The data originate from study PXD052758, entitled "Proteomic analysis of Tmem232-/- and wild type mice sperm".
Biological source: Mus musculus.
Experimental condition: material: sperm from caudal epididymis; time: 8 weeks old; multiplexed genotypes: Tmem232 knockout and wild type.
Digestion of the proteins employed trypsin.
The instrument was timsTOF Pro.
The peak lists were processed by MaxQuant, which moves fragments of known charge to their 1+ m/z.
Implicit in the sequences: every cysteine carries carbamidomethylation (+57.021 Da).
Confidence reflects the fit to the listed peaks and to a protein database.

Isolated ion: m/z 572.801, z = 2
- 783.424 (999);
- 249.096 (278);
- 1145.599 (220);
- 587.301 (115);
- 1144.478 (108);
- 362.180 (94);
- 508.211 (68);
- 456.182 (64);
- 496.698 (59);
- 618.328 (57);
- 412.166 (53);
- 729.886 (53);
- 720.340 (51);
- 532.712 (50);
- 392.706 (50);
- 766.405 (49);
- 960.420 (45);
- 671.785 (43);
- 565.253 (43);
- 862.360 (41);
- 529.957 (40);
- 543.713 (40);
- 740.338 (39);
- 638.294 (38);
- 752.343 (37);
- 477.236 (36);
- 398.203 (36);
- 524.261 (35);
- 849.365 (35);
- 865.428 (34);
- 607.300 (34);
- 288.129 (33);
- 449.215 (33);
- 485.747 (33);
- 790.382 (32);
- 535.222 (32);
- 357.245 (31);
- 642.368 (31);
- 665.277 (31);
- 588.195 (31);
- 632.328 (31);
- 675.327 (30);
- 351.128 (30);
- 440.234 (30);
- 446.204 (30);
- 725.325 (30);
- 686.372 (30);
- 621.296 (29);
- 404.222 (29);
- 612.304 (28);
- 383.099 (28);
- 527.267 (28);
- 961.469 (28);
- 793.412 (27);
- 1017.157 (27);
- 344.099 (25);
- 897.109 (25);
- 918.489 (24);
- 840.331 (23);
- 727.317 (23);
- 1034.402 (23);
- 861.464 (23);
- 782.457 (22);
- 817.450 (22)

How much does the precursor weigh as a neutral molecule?
Subtract 1.00728 from the m/z and multiply the result by 2: 1143.587 Da.

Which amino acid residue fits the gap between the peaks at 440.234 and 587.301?
The peaks are 147.067 apart, matching phenylalanine (F) with residue mass 147.068.

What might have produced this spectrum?
[Gln->pyro-Glu]-QHLPVFQHR (99%)

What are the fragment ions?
{"y3": 440.234, "y4": 587.301, "y5": 686.372, "y6": 783.424, "b2": 249.096, "b3": 362.180, "b8 2+": 485.747, "y6-NH3": 766.405, "b8-NH3 2+": 477.236}

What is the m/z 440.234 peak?
What appears at m/z 440.234 is y3, namely the last 3 residues (QHR), charge 1+.

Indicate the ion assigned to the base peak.
m/z: 783.424 | Ion: y6 | Description: the last 6 residues (PVFQHR), charge 1+